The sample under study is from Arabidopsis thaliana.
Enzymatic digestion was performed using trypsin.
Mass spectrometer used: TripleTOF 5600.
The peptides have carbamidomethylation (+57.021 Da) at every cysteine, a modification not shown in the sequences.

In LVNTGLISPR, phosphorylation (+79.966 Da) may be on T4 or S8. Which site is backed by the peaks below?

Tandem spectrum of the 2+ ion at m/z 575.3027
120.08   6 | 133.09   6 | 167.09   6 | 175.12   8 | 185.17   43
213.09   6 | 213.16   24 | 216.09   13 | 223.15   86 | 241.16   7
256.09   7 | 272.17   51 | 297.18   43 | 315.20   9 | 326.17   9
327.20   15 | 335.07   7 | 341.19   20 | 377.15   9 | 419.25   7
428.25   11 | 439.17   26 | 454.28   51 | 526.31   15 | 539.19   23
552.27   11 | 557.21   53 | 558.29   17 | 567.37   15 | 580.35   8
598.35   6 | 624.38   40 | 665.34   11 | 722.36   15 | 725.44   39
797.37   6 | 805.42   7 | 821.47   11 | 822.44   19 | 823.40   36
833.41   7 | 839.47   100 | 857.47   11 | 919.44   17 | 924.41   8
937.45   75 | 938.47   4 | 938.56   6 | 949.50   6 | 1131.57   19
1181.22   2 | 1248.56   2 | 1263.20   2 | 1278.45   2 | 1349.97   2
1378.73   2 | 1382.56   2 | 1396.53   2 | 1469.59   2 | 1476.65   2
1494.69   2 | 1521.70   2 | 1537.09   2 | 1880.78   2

LVNTGLIS(ph)PR, modified at S8. When tested against y3 at 439.17, y5 at 665.34 and y6 at 722.36, the placement at S8 holds and the placement at T4 does not.

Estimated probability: 99%
Matched peaks: y1 175.12; a2 185.17; b2 213.16; y2 272.17; b3 327.20; y3-H3PO4 341.19; b4 428.25; y3 439.17; y4-H3PO4 454.28; prec-H3PO4^2+ 526.31; y5-H3PO4 567.37; b6-H2O 580.35; b6 598.35; y6-H3PO4 624.38; y5 665.34; y6 722.36; y7-H3PO4 725.44; y7 823.40; y8-H3PO4 839.47; y8-H2O 919.44; y8 937.45; y9-H3PO4 938.56